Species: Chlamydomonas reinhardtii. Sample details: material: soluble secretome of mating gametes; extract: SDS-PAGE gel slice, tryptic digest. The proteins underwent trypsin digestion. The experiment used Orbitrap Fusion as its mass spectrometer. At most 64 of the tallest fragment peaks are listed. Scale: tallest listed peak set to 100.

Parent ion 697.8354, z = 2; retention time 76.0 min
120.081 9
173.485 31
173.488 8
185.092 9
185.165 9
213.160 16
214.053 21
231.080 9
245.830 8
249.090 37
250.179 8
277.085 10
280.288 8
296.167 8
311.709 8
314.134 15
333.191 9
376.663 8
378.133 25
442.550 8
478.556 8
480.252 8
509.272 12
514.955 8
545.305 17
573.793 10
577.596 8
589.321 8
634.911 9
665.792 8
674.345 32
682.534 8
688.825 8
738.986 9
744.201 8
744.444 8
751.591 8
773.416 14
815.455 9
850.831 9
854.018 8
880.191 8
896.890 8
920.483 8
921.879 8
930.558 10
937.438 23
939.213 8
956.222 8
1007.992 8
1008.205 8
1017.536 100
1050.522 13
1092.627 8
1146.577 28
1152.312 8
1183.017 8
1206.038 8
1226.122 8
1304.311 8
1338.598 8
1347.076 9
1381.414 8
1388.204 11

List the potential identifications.
TM[Oxidation]EPFVEELQR [99%]

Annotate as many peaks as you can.
1017.536: y8 | 249.090: b2 | 674.345: y5 | 1146.577: y9 | 378.133: b3 | 545.305: y4 | 314.134: b3-CH4SO | 773.416: y6 | 509.272: y8(2+) | 573.793: y9(2+) | 185.092: b2-CH4SO | 120.081: imm F | 231.080: b2-H2O | 920.483: y7 | 688.825: precursor-H2O(2+)

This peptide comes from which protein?
Zygote-specific Zys3 like protein (EZY9, A2PZC0), residues 41 to 51.

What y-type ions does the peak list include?
y4, y5, y6, y7, y8 and y9.